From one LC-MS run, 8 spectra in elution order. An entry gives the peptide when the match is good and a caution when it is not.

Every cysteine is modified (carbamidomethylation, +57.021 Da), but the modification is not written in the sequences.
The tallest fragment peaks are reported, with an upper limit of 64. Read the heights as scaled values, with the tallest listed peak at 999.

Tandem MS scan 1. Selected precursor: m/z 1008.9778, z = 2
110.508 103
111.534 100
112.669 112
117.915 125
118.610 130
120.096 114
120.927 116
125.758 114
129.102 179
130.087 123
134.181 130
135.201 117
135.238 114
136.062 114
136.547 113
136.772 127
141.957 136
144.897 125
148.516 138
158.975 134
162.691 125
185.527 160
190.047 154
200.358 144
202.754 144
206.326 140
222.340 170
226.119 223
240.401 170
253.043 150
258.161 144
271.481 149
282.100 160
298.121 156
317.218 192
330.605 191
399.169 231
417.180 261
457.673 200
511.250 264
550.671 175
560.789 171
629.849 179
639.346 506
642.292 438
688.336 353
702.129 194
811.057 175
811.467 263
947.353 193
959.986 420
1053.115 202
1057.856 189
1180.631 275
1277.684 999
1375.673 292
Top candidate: MPSTPQPPNSAGAVS[+79.9663]PTGIK
Match probability: 80%
Also possible: MPSTPQPPNSAGAVSPT[+79.9663]GIK, 10%
Too few site-determining ions to place the modification firmly.
Ions assigned, taking the likeliest candidate:
110.508 103 unassigned
111.534 100 unassigned
112.669 112 unassigned
117.915 125 unassigned
118.610 130 unassigned
120.096 114 unassigned
120.927 116 unassigned
125.758 114 unassigned
129.102 179 y1-H2O+
130.087 123 y1-NH3+
134.181 130 unassigned
135.201 117 unassigned
135.238 114 unassigned
136.062 114 unassigned
136.547 113 unassigned
136.772 127 unassigned
141.957 136 unassigned
144.897 125 unassigned
148.516 138 unassigned
158.975 134 unassigned
162.691 125 unassigned
185.527 160 unassigned
190.047 154 unassigned
200.358 144 unassigned
202.754 144 unassigned
206.326 140 unassigned
222.340 170 unassigned
226.119 223 internal PQ
240.401 170 unassigned
253.043 150 unassigned
258.161 144 unassigned
271.481 149 unassigned
282.100 160 unassigned
298.121 156 b3-H2O+
317.218 192 y3+
330.605 191 unassigned
399.169 231 b4-H2O+
417.180 261 b4+
457.673 200 unassigned
511.250 264 internal PSTPQ
550.671 175 unassigned
560.789 171 unassigned
629.849 179 unassigned
639.346 506 y14-H3PO4++
642.292 438 b6+
688.336 353 y14++
702.129 194 unassigned
811.057 175 unassigned
811.467 263 y9-H3PO4+
947.353 193 unassigned
959.986 420 precursor-H3PO4++
1053.115 202 unassigned
1057.856 189 unassigned
1180.631 275 y13-H3PO4+
1277.684 999 y14-H3PO4+
1375.673 292 y14+

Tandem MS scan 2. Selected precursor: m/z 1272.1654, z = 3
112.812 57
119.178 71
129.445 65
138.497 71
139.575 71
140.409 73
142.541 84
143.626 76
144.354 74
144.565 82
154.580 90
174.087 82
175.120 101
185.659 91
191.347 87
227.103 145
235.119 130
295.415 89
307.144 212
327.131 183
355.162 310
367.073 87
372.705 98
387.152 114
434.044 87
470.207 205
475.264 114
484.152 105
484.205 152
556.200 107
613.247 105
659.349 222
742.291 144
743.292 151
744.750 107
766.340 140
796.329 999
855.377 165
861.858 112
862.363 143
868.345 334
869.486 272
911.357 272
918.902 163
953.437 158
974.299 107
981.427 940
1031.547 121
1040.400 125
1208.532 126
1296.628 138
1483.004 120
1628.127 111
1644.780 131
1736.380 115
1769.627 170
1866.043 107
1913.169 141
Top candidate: GSAPHSESDIPEQEEEILGS[+79.9663]DDDEQEDPNDYCK
Match probability: 90%
Calculated monoisotopic mass: 3813.4633 Da
Ions assigned:
112.812 57 unassigned
119.178 71 unassigned
129.445 65 unassigned
138.497 71 unassigned
139.575 71 unassigned
140.409 73 unassigned
142.541 84 unassigned
143.626 76 unassigned
144.354 74 unassigned
144.565 82 unassigned
154.580 90 unassigned
174.087 82 unassigned
175.120 101 unassigned
185.659 91 unassigned
191.347 87 unassigned
227.103 145 unassigned
235.119 130 unassigned
295.415 89 unassigned
307.144 212 y2+
327.131 183 internal DPN
355.162 310 internal PEQ
367.073 87 unassigned
372.705 98 unassigned
387.152 114 internal EQE
434.044 87 unassigned
470.207 205 y3+
475.264 114 unassigned
484.152 105 unassigned
484.205 152 internal PEQE
556.200 107 unassigned
613.247 105 internal PEQEE
659.349 222 unassigned
742.291 144 internal PEQEEE
743.292 151 unassigned
744.750 107 unassigned
766.340 140 unassigned
796.329 999 y6+
855.377 165 unassigned
861.858 112 b16++
862.363 143 b16++ iso1
868.345 334 b9+
869.486 272 unassigned
911.357 272 y7+
918.902 163 unassigned
953.437 158 a10+
974.299 107 unassigned
981.427 940 b10+
1031.547 121 unassigned
1040.400 125 y8+
1208.532 126 unassigned
1296.628 138 unassigned
1483.004 120 unassigned
1628.127 111 unassigned
1644.780 131 unassigned
1736.380 115 unassigned
1769.627 170 unassigned
1866.043 107 unassigned
1913.169 141 unassigned

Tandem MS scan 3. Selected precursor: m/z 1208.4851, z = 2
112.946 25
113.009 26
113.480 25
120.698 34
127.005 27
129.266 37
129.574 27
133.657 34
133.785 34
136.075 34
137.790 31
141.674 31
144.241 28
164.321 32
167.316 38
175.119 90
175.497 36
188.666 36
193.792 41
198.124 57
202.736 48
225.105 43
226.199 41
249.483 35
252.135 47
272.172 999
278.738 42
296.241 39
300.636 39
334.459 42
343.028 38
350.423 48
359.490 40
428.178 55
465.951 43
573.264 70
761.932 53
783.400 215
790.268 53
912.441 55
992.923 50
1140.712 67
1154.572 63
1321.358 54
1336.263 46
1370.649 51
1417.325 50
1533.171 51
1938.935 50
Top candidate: GSVSDCS[+79.9663]DGTSELEEPLGEDPR
Match probability: 40%
Also possible: GSVS[+79.9663]DCSDGTSELEEPLGEDPR, 25%; GS[+79.9663]VSDCSDGTSELEEPLGEDPR, 10%; GSVSDCSDGT[+79.9663]SELEEPLGEDPR, 10%
Too few site-determining ions to place the modification firmly.
Ions assigned, taking the likeliest candidate:
112.946 25 unassigned
113.009 26 unassigned
113.480 25 unassigned
120.698 34 unassigned
127.005 27 unassigned
129.266 37 unassigned
129.574 27 unassigned
133.657 34 unassigned
133.785 34 unassigned
136.075 34 unassigned
137.790 31 unassigned
141.674 31 unassigned
144.241 28 unassigned
164.321 32 unassigned
167.316 38 unassigned
175.119 90 y1+
175.497 36 unassigned
188.666 36 unassigned
193.792 41 unassigned
198.124 57 unassigned
202.736 48 unassigned
225.105 43 unassigned
226.199 41 unassigned
249.483 35 unassigned
252.135 47 unassigned
272.172 999 y2+
278.738 42 unassigned
296.241 39 unassigned
300.636 39 unassigned
334.459 42 unassigned
343.028 38 unassigned
350.423 48 unassigned
359.490 40 unassigned
428.178 55 b5-H2O+
465.951 43 unassigned
573.264 70 y5+
761.932 53 unassigned
783.400 215 y7+
790.268 53 b8-H3PO4+
912.441 55 y8+
992.923 50 unassigned
1140.712 67 unassigned
1154.572 63 y10+
1321.358 54 unassigned
1336.263 46 unassigned
1370.649 51 y12+
1417.325 50 unassigned
1533.171 51 unassigned
1938.935 50 unassigned

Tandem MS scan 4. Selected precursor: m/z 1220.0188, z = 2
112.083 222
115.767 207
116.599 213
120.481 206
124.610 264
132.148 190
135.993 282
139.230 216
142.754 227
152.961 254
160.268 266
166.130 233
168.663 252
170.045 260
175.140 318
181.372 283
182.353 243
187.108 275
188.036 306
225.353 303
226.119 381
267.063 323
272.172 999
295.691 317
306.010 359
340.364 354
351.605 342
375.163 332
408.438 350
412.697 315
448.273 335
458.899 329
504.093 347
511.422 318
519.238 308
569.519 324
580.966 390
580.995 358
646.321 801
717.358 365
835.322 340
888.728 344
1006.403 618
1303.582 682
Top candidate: SVLEPQAES[+79.9663]DPEEGSSAPESWK
Match probability: 50%
Also possible: S[+79.9663]VLEPQAESDPEEGSSAPESWK, 10%; something unlisted, 40%
Too few site-determining ions to place the modification firmly.
Ions assigned, taking the likeliest candidate:
112.083 222 unassigned
115.767 207 unassigned
116.599 213 unassigned
120.481 206 unassigned
124.610 264 unassigned
132.148 190 unassigned
135.993 282 unassigned
139.230 216 unassigned
142.754 227 unassigned
152.961 254 unassigned
160.268 266 unassigned
166.130 233 unassigned
168.663 252 unassigned
170.045 260 unassigned
175.140 318 unassigned
181.372 283 unassigned
182.353 243 unassigned
187.108 275 b2+
188.036 306 unassigned
225.353 303 unassigned
226.119 381 unassigned
267.063 323 unassigned
272.172 999 unassigned
295.691 317 unassigned
306.010 359 unassigned
340.364 354 unassigned
351.605 342 unassigned
375.163 332 unassigned
408.438 350 unassigned
412.697 315 unassigned
448.273 335 unassigned
458.899 329 unassigned
504.093 347 unassigned
511.422 318 unassigned
519.238 308 unassigned
569.519 324 unassigned
580.966 390 unassigned
580.995 358 unassigned
646.321 801 y5+
717.358 365 y6+
835.322 340 unassigned
888.728 344 unassigned
1006.403 618 unassigned
1303.582 682 y12+

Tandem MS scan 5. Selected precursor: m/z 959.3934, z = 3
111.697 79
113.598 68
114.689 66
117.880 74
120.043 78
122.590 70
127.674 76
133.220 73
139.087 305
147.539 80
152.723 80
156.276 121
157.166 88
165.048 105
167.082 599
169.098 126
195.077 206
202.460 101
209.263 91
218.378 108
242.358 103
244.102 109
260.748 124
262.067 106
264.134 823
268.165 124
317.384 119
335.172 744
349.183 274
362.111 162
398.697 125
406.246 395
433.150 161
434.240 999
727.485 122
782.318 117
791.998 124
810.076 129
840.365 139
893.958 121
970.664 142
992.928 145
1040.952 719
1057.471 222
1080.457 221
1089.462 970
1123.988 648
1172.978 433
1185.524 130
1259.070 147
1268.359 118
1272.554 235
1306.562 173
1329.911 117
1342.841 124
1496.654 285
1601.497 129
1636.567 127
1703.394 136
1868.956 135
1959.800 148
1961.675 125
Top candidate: S[+79.9663]PPAVPS[+79.9663]PPSSTDHSSQFANFNDSSR
Match probability: 85%
Also possible: something unlisted, 15%
Calculated monoisotopic mass: 2875.1488 Da
Ions assigned:
111.697 79 unassigned
113.598 68 unassigned
114.689 66 unassigned
117.880 74 unassigned
120.043 78 unassigned
122.590 70 unassigned
127.674 76 unassigned
133.220 73 unassigned
139.087 305 unassigned
147.539 80 unassigned
152.723 80 unassigned
156.276 121 unassigned
157.166 88 unassigned
165.048 105 unassigned
167.082 599 b2-H3PO4+
169.098 126 internal PA
195.077 206 unassigned
202.460 101 unassigned
209.263 91 unassigned
218.378 108 unassigned
242.358 103 unassigned
244.102 109 unassigned
260.748 124 unassigned
262.067 106 unassigned
264.134 823 b3-H3PO4+
268.165 124 internal PAV
317.384 119 unassigned
335.172 744 b4-H3PO4+
349.183 274 y3+
362.111 162 b3+
398.697 125 unassigned
406.246 395 unassigned
433.150 161 b4+
434.240 999 b5-H3PO4+
727.485 122 unassigned
782.318 117 unassigned
791.998 124 unassigned
810.076 129 unassigned
840.365 139 unassigned
893.958 121 unassigned
970.664 142 unassigned
992.928 145 unassigned
1040.952 719 y19++
1057.471 222 y9+
1080.457 221 unassigned
1089.462 970 unassigned
1123.988 648 y21-H3PO4++
1172.978 433 y21++
1185.524 130 y10+
1259.070 147 unassigned
1268.359 118 unassigned
1272.554 235 y11+
1306.562 173 y24++
1329.911 117 unassigned
1342.841 124 unassigned
1496.654 285 y13+
1601.497 129 unassigned
1636.567 127 unassigned
1703.394 136 unassigned
1868.956 135 unassigned
1959.800 148 unassigned
1961.675 125 unassigned

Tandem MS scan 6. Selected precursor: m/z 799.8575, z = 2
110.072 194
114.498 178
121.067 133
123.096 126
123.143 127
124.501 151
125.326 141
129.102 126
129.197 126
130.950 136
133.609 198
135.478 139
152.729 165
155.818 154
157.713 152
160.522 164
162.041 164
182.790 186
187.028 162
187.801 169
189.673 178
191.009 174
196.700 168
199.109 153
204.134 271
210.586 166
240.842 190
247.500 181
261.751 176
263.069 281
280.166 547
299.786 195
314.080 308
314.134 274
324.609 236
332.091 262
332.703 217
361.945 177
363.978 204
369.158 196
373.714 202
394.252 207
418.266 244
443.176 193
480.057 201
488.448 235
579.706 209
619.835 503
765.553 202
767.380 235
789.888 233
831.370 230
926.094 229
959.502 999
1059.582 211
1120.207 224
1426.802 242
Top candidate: DM[+15.9949]S[+79.9663]PLPESEVTLGK
Match probability: 90%
Calculated monoisotopic mass: 1597.6947 Da
Ions assigned:
110.072 194 unassigned
114.498 178 unassigned
121.067 133 unassigned
123.096 126 unassigned
123.143 127 unassigned
124.501 151 unassigned
125.326 141 unassigned
129.102 126 y1-H2O+
129.197 126 unassigned
130.950 136 unassigned
133.609 198 unassigned
135.478 139 unassigned
152.729 165 unassigned
155.818 154 unassigned
157.713 152 unassigned
160.522 164 unassigned
162.041 164 unassigned
182.790 186 unassigned
187.028 162 unassigned
187.801 169 unassigned
189.673 178 unassigned
191.009 174 unassigned
196.700 168 unassigned
199.109 153 unassigned
204.134 271 y2+
210.586 166 unassigned
240.842 190 unassigned
247.500 181 unassigned
261.751 176 unassigned
263.069 281 b2+
280.166 547 unassigned
299.786 195 unassigned
314.080 308 unassigned
314.134 274 internal PES
324.609 236 unassigned
332.091 262 b3-H3PO4+
332.703 217 unassigned
361.945 177 unassigned
363.978 204 unassigned
369.158 196 unassigned
373.714 202 unassigned
394.252 207 unassigned
418.266 244 y4+
443.176 193 internal PESE
480.057 201 unassigned
488.448 235 unassigned
579.706 209 unassigned
619.835 503 y12-H3PO4++
765.553 202 unassigned
767.380 235 unassigned
789.888 233 unassigned
831.370 230 unassigned
926.094 229 unassigned
959.502 999 y9+
1059.582 211 unassigned
1120.207 224 unassigned
1426.802 242 unassigned

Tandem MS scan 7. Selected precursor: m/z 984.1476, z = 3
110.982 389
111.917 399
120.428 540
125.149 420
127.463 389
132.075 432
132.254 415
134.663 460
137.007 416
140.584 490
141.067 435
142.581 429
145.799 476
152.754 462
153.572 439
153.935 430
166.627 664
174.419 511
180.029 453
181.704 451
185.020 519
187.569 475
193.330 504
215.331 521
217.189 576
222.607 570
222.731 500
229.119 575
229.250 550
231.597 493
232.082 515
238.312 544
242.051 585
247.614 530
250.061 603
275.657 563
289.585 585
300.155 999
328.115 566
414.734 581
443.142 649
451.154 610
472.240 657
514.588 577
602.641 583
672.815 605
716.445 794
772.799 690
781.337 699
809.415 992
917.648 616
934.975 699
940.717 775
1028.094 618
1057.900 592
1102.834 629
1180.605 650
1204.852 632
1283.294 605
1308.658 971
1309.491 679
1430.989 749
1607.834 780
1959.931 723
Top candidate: DLAATQIS[+79.9663]PSPPSPSIQGQSVLSYSPSR
Match probability: 25%
Also possible: DLAATQISPSPPS[+79.9663]PSIQGQSVLSYSPSR, 20%; DLAATQISPS[+79.9663]PPSPSIQGQSVLSYSPSR, 5%; something unlisted, 50%
Too few site-determining ions to place the modification firmly.
Ions assigned, taking the likeliest candidate:
110.982 389 unassigned
111.917 399 unassigned
120.428 540 unassigned
125.149 420 unassigned
127.463 389 unassigned
132.075 432 unassigned
132.254 415 unassigned
134.663 460 unassigned
137.007 416 unassigned
140.584 490 unassigned
141.067 435 unassigned
142.581 429 unassigned
145.799 476 unassigned
152.754 462 unassigned
153.572 439 unassigned
153.935 430 unassigned
166.627 664 unassigned
174.419 511 unassigned
180.029 453 unassigned
181.704 451 unassigned
185.020 519 unassigned
187.569 475 unassigned
193.330 504 unassigned
215.331 521 unassigned
217.189 576 unassigned
222.607 570 unassigned
222.731 500 unassigned
229.119 575 b2+
229.250 550 unassigned
231.597 493 unassigned
232.082 515 unassigned
238.312 544 unassigned
242.051 585 unassigned
247.614 530 unassigned
250.061 603 unassigned
275.657 563 unassigned
289.585 585 unassigned
300.155 999 b3+
328.115 566 unassigned
414.734 581 unassigned
443.142 649 unassigned
451.154 610 unassigned
472.240 657 b5+
514.588 577 unassigned
602.641 583 unassigned
672.815 605 unassigned
716.445 794 unassigned
772.799 690 unassigned
781.337 699 unassigned
809.415 992 y7+
917.648 616 unassigned
934.975 699 y18-H2O++
940.717 775 unassigned
1028.094 618 unassigned
1057.900 592 unassigned
1102.834 629 unassigned
1180.605 650 y11+
1204.852 632 unassigned
1283.294 605 unassigned
1308.658 971 y12+
1309.491 679 unassigned
1430.989 749 unassigned
1607.834 780 unassigned
1959.931 723 unassigned

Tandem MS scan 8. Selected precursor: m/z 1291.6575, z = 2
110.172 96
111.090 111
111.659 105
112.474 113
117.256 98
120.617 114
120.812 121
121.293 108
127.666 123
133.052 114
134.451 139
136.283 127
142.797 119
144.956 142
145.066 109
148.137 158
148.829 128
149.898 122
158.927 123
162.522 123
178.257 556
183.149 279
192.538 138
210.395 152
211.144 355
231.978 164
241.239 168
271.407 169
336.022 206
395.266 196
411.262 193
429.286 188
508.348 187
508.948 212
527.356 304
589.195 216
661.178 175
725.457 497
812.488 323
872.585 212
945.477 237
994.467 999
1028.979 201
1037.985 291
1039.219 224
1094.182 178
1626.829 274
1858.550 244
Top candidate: LAPLLSPPS[+79.9663]PDGDSTLESPTGPLLK
Match probability: 80%
Also possible: something unlisted, 20%
Ions assigned:
110.172 96 unassigned
111.090 111 unassigned
111.659 105 unassigned
112.474 113 unassigned
117.256 98 unassigned
120.617 114 unassigned
120.812 121 unassigned
121.293 108 unassigned
127.666 123 unassigned
133.052 114 unassigned
134.451 139 unassigned
136.283 127 unassigned
142.797 119 unassigned
144.956 142 unassigned
145.066 109 unassigned
148.137 158 unassigned
148.829 128 unassigned
149.898 122 unassigned
158.927 123 unassigned
162.522 123 unassigned
178.257 556 unassigned
183.149 279 unassigned
192.538 138 unassigned
210.395 152 unassigned
211.144 355 unassigned
231.978 164 unassigned
241.239 168 unassigned
271.407 169 unassigned
336.022 206 unassigned
395.266 196 b4+
411.262 193 internal PLLS
429.286 188 unassigned
508.348 187 b5+
508.948 212 unassigned
527.356 304 y5+
589.195 216 unassigned
661.178 175 unassigned
725.457 497 y7+
812.488 323 y8+
872.585 212 unassigned
945.477 237 y19-H3PO4++
994.467 999 y19++
1028.979 201 y20-H2O++
1037.985 291 y20++
1039.219 224 unassigned
1094.182 178 unassigned
1626.829 274 y16+
1858.550 244 unassigned

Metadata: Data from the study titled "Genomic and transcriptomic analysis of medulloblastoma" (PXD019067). Taxon: Mus musculus. Primary cerebellar neural progenitor cells, trypsin digestion, phosphopeptide analysis; nano-LC (EASY-nLC 1200, PepMap C18, 260 min gradient) on Orbitrap Fusion Lumos, data-dependent HCD MS/MS, label-free; PEAKS Studio 8.5. Recorded for this sample: material: cerebellar neural progenitor cells (primary culture); extract: phosphopeptides. Proteins were proteolysed with trypsin.